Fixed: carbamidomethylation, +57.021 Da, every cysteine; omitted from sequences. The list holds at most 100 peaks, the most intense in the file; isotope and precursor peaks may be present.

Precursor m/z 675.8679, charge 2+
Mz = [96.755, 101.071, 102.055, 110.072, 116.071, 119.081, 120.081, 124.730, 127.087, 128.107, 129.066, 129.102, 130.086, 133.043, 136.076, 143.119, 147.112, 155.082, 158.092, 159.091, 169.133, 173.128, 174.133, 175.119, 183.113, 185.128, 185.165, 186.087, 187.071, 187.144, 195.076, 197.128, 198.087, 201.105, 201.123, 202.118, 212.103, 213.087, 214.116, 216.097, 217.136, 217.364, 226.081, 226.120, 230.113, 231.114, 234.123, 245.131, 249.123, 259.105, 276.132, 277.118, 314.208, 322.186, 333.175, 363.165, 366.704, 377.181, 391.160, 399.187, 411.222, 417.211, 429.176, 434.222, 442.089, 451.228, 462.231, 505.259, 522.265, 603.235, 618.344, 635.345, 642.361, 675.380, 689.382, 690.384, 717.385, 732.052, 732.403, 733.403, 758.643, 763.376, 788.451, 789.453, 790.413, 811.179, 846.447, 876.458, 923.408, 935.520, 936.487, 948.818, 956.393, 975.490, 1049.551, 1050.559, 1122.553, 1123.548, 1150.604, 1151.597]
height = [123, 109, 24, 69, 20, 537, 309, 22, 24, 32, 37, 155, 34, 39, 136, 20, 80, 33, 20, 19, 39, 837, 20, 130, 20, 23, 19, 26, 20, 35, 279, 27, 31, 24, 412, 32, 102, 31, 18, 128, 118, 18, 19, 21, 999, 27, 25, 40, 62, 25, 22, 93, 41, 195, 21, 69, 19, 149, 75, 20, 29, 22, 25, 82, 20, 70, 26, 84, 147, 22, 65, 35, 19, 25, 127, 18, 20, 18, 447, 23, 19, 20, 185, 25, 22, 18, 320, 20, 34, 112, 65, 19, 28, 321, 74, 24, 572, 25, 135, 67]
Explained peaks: y1 at 147.112 | y3 at 333.175 | y4 at 434.222 | y5 at 505.259 | y6 at 618.344 | y7 at 689.382 | y8 at 788.451 | y9 at 935.520 | y10 at 1049.551 | y11 at 1150.604 | b2 at 201.123 | y1-H2O at 129.102 | y1-NH3 at 130.086 | b2-H2O at 183.113 | b4-NH3 at 399.187 | a2 at 173.128 | int TNF at 363.165 | int VTNF at 462.231 | Imm-E at 102.055 | Imm-F at 120.081 | a2 13C at 174.133 | y7 13C at 690.384 | y8 13C at 789.453 | y10 13C at 1050.559 | y11 13C at 1151.597
Assignment: TVTNFVALATGEK
Confidence: 99%
Not ruled out: none
Mods: none; Molecular formula: C60H99N15O20; Calculated mass: 1349.7191 Da; Precursor mass error: +1.6 ppm; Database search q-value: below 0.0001
Probable second peptide in the scan: TQFENPIAEFR/2 at m/z 676.33, with y1 at 175.119 | b2 at 230.113 | y2 at 322.186 | b3 at 377.181 | y3 at 451.228 | y4 at 522.265 | y5 at 635.345 | y6 at 732.403 | y7 at 846.447 | y8 at 975.490 | y9 at 1122.553

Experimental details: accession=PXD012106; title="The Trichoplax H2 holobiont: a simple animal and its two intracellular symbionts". Taxonomy: Trichoplax sp. H2. Sample details: material: whole animals. The proteins had been digested by trypsin. Note that the data were acquired on Q Exactive with HCD fragmentation.